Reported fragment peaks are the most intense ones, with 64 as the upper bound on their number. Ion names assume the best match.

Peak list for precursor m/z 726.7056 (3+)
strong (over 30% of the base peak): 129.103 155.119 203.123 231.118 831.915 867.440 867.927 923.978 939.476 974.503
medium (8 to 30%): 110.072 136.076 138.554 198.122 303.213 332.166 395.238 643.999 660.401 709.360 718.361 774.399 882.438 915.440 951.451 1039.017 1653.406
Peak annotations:
774.399: y13^2+
831.915: y14^2+
867.440: y15^2+
923.978: y16^2+
974.503: y17^2+
231.118: b2
332.166: b3
129.103: y1-H2O
203.123: a2
Interpretation: VMTLADMEQQNKLKEASNK (90%)
Precursor mass error: +5.9 ppm | Intensity explained: 53% | Protein: Type II and III secretion system protein (C3Y92_17055, A0A4P6HNM2)

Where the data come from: Label-free proteomics of sulfate-reducing bacteria grown on different alcohols as electron donors, with lactate as a non-alcohol control, to identify the alcohol dehydrogenases and aldehyde oxidoreductases used. Desulfofundulus kuznetsovii TPOSR was grown on methanol, ethanol, propanediols, butanol, pentanol and heptanol, with and without cobalt and vitamin B12. Desulfofundulus australicum and Solidesulfovibrio carbinolicus were grown on methanol, ethanol and lactate, in biological triplicates. Experimental condition: material: cells; genotype: wild type; treatment: electron donor: ethanol; dose: 20 mM; medium: sulfate basal medium with cobalt and vitamin B12; time: mid-exponential phase. Proteolytic enzyme: trypsin. Precursors were fragmented using HCD; instrument: Orbitrap Exploris 480.